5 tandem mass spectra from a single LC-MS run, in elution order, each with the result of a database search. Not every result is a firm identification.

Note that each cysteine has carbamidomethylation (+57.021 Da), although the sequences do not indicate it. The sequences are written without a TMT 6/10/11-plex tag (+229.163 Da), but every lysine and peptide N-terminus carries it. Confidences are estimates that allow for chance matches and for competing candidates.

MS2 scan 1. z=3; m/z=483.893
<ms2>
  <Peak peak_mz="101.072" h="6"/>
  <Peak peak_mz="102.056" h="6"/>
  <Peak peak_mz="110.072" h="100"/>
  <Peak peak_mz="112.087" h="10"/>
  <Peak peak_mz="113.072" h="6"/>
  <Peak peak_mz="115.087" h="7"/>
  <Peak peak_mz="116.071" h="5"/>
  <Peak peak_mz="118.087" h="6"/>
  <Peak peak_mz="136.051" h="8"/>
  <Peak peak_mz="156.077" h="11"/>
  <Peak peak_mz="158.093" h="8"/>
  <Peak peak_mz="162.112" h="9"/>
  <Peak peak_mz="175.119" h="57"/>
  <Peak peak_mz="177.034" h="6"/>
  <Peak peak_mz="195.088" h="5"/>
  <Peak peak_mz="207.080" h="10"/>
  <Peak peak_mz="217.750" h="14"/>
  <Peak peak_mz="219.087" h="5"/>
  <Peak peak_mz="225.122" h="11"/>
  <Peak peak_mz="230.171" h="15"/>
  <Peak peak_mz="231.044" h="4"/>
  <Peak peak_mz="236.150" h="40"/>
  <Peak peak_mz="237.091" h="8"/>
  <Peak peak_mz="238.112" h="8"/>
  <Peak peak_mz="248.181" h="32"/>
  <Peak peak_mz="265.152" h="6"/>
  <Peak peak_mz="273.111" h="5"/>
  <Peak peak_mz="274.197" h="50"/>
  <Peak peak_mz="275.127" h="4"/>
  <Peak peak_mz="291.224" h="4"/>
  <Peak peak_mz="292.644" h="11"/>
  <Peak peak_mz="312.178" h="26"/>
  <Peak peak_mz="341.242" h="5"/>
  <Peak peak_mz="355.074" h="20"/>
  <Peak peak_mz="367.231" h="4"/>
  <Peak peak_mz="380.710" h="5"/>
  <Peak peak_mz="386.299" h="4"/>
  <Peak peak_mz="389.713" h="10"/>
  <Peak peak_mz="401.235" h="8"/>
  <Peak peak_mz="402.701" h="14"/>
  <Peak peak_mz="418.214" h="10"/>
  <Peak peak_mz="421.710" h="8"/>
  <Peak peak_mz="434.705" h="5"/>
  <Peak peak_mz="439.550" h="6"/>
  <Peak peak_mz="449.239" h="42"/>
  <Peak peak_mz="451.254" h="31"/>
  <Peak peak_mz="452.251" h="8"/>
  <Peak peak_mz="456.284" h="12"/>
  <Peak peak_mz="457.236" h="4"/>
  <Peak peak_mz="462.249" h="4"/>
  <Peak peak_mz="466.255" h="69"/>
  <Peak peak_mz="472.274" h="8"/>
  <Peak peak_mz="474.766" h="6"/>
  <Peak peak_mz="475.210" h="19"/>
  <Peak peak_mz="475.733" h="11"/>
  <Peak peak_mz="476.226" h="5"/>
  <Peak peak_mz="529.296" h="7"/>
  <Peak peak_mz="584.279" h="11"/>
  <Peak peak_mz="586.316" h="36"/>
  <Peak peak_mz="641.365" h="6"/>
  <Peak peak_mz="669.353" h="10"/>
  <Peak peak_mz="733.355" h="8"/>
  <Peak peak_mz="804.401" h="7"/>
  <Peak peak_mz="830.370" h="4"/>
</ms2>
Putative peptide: no confident match

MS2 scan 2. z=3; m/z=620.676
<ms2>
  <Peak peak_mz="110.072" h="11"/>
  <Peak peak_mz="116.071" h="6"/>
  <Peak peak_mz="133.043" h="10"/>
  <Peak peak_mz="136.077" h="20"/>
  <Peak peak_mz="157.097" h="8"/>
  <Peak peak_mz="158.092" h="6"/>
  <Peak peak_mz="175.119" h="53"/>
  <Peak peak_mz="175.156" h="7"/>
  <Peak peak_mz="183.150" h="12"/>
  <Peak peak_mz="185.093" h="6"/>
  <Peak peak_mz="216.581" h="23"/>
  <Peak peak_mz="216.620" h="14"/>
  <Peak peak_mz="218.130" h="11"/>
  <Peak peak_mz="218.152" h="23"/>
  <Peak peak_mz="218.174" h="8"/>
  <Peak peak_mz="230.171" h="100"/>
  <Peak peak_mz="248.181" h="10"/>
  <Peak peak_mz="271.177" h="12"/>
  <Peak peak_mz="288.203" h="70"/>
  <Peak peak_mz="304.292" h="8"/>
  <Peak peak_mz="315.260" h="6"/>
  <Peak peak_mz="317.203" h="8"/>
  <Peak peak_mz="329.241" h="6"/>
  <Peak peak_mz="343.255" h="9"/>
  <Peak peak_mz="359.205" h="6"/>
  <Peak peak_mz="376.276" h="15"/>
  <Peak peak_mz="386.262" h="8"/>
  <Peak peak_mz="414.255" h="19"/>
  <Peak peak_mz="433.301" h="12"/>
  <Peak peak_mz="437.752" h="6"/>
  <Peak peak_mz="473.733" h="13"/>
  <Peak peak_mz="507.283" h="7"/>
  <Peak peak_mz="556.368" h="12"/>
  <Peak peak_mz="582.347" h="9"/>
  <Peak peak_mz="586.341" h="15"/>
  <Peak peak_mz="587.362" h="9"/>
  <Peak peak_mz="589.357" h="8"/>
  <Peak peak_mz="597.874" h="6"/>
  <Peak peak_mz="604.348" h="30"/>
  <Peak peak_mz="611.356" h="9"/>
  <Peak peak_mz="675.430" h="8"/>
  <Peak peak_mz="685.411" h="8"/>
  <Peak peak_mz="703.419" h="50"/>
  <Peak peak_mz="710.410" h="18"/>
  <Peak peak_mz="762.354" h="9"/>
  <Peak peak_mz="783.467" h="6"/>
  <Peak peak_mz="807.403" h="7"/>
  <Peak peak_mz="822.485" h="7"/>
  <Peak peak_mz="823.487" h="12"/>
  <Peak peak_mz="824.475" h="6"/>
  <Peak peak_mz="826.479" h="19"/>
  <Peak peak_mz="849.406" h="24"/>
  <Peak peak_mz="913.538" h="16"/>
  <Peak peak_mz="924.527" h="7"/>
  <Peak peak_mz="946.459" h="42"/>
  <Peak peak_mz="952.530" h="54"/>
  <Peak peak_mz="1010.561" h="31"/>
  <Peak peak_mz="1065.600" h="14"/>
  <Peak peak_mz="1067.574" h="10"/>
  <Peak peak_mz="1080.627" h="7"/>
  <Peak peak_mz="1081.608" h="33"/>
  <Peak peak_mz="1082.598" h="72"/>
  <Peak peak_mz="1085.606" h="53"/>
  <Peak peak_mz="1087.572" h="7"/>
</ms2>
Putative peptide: VTSSVPLPSGGTSTPSR with an M+1 precursor
Confidence: probable, 90%
Other candidates: none
Chemical formula: C76[13C]4H136N21[15N]O28 | Monoisotopic mass: 1857.9999 Da | Intensity explained: 31% | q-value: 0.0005 | Protein match: Sorting nexin-17 (Snx17, Q6AYS6) | Position in protein: 323-339 | Protein's organism: Rattus norvegicus | Order taken from the database: T2-S4, P6-L7, S9-T14, P15-S16
Peak labels: y1-NH3 158.092, y1 175.119, tag ion 230.171, b1 329.241, y3 359.205, y10²⁺ 473.733, b4-H2O 586.341, b4 604.348, b5-H2O 685.411, b5 703.419, y9 849.406, y10 946.459

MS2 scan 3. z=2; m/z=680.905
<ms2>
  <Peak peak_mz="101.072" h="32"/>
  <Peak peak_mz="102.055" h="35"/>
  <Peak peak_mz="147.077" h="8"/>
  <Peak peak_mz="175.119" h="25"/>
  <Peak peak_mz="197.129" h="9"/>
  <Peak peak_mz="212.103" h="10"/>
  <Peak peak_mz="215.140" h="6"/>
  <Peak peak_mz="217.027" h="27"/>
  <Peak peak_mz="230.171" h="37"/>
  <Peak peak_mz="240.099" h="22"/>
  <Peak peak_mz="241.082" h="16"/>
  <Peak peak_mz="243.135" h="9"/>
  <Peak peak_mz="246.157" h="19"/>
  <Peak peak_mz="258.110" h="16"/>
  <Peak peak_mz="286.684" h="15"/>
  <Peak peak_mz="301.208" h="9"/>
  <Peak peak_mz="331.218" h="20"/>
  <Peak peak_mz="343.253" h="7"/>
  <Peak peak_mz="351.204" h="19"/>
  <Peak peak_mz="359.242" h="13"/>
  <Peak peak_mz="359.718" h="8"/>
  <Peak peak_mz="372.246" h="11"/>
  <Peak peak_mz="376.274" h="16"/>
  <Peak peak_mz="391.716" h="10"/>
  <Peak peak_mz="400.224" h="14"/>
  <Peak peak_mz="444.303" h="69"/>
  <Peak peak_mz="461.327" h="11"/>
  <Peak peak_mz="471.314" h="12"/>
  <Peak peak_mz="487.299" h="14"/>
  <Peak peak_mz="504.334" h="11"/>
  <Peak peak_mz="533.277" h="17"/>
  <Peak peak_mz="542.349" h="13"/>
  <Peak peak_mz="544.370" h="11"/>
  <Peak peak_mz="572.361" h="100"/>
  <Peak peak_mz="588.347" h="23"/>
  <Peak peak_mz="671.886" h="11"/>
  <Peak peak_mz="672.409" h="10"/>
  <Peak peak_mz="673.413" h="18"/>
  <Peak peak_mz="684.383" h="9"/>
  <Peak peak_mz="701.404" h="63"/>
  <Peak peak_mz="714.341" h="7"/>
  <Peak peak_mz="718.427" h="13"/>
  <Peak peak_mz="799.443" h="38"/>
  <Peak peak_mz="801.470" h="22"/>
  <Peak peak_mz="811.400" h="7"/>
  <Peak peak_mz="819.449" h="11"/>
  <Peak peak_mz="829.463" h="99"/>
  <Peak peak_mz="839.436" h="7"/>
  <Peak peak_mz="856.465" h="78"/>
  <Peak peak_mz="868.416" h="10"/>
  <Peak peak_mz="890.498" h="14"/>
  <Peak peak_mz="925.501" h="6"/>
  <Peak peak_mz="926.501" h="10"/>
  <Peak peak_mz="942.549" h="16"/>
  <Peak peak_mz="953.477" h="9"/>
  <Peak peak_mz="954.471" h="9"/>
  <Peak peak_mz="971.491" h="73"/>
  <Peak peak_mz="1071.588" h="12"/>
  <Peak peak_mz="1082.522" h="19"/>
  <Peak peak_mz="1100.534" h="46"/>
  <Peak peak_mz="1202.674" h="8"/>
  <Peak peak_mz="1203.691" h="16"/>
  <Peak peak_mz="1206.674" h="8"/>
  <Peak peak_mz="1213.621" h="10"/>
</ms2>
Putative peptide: AAVAWEAGK
Confidence: favoured, 65%
Other candidates: none
Peak labels: immonium E 102.055, tag ion 230.171, b1 301.208, y1-NH3 359.242, b2 372.246, y1 376.274, b3 471.314, y3-NH3 487.299, y3 504.334, b4 542.349, precursor-H2O²⁺ 671.886, y5 819.449, y6 890.498

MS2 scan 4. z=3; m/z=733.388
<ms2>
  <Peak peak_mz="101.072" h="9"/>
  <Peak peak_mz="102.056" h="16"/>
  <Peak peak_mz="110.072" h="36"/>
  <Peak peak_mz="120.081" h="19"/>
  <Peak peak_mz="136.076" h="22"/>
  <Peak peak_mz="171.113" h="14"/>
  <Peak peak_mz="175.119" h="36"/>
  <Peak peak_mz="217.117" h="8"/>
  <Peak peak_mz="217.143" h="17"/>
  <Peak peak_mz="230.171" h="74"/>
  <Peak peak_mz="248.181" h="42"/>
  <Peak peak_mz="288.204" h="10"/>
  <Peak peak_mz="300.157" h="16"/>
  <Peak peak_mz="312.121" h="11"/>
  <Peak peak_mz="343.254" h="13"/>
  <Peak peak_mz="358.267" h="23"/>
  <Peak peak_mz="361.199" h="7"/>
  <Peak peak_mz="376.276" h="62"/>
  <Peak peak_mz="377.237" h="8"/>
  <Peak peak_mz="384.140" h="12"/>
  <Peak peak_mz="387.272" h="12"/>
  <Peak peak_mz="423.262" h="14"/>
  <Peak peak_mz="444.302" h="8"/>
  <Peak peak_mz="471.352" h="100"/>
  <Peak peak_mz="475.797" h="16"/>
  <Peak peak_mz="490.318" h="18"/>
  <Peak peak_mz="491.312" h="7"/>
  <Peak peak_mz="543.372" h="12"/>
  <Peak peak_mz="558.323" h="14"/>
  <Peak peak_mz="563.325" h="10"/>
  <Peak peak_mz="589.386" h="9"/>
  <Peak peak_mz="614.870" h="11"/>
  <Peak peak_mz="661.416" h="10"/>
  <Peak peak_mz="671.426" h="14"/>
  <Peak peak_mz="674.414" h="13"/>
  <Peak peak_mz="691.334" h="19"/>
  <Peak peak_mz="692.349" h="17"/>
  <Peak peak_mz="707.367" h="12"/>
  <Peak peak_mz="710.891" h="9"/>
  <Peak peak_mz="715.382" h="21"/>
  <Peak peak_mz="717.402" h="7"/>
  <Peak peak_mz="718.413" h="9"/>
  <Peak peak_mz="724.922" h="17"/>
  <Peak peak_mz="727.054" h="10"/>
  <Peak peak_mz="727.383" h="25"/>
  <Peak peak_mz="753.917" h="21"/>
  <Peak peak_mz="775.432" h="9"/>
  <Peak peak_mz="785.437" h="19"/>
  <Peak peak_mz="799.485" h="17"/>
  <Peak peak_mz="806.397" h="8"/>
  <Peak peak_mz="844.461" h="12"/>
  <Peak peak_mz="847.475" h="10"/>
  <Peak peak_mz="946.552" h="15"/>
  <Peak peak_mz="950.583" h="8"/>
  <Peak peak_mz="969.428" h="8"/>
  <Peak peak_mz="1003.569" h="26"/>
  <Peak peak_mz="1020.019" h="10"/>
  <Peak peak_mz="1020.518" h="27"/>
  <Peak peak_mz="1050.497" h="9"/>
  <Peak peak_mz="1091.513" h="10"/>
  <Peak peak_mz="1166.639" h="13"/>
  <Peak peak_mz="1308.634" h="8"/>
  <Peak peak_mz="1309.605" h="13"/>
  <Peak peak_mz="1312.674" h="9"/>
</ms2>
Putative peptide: EKEVGNLYDMFHTR with an M+1 precursor
Confidence: uncertain, 45%
Other candidates: none
Peak labels: immonium E 102.056, immonium H 110.072, immonium F 120.081, immonium Y 136.076, y1 175.119, tag ion 230.171, b3²⁺ 423.262, b6²⁺ 558.323, b7²⁺ 614.870, y5 691.334, precursor-H2O³⁺ 727.054, precursor-NH3³⁺ 727.383, b9²⁺ 753.917, y7 969.428

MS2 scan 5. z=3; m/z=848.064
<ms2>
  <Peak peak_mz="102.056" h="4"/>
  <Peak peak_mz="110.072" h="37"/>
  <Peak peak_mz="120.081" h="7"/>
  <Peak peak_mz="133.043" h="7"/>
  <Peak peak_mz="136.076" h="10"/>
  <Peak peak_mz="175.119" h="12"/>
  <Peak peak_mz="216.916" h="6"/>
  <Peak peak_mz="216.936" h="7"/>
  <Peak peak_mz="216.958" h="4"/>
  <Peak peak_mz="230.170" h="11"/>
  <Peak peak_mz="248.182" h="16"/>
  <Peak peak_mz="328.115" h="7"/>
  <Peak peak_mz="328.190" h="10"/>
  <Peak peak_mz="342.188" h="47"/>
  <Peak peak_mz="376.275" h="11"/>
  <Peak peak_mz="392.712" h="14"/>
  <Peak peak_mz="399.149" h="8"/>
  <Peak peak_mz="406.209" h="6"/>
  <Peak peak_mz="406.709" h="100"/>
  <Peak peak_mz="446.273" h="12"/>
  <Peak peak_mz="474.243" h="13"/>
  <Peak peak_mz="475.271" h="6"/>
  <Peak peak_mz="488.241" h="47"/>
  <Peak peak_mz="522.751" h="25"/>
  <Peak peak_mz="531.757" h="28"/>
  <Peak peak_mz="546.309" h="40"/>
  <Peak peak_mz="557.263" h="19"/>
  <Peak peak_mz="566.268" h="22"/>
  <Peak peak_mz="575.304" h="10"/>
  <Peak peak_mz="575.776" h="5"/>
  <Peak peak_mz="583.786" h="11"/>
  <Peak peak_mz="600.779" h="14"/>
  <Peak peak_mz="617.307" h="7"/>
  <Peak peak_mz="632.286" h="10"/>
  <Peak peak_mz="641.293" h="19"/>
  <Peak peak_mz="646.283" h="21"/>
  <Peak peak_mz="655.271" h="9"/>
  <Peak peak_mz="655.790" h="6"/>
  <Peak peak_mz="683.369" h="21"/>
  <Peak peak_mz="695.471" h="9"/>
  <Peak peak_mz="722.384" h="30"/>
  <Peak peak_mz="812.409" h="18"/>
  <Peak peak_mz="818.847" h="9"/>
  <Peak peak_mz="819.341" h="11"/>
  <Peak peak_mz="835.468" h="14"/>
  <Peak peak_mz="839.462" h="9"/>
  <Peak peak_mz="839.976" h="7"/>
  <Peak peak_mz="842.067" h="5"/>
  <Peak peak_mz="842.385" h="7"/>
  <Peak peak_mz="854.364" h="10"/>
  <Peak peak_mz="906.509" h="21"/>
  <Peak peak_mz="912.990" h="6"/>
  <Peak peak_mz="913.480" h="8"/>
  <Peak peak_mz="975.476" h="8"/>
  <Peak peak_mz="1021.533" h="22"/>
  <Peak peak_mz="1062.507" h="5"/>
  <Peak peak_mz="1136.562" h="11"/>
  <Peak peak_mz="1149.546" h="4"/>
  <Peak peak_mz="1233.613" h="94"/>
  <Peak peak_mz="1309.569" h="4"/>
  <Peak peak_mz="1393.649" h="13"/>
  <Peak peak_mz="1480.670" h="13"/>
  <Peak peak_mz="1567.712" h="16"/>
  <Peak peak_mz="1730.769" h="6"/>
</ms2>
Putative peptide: SGTAHEYSSCPDDAIFQ(deam)SLAR
Confidence: secure, 98%
Other candidates: none
Chemical formula: C105[13C]4H165N28[15N]O39S | Monoisotopic mass: 2541.1645 Da | Intensity explained: 78% | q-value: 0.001 | Protein match: Carboxypeptidase E (Cpe, P15087) | Position in protein: 263-283 | Protein's organism: Rattus norvegicus | Order taken from the database: S1-T3, F16-Q17, S18-A20
Peak labels: immonium E 102.056, immonium H 110.072, immonium F 120.081, immonium C(cam) 133.043, immonium Y 136.076, y1 175.119, tag ion 230.170, int. PDD 328.115, b5²⁺ 342.188, int. PDDA 399.149, b6²⁺ 406.709, y4 446.273, b3 475.271, b7²⁺ 488.241, b8-H2O²⁺ 522.751, b8²⁺ 531.757, b4 546.309, b9-H2O²⁺ 566.268, y11²⁺ 617.307, b10-H2O²⁺ 646.283, b5 683.369, y6 722.384, b6 812.409, b13²⁺ 818.847, b13²⁺+i 819.341, y7 835.468, precursor-H2O³⁺ 842.067, precursor-NH3³⁺ 842.385, b14²⁺ 854.364, y8 906.509, b7 975.476, y9 1021.533, b8 1062.507, y10 1136.562, b9 1149.546, y11 1233.613, b10 1309.569, y12 1393.649, y13 1480.670, y14 1567.712, y15 1730.769

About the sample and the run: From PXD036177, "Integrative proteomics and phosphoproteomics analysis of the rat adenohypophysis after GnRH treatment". Sample from Rattus norvegicus. The proteins were cleaved with trypsin. The peptide ions were fragmented by HCD; the mass spectrometer was Q Exactive HF.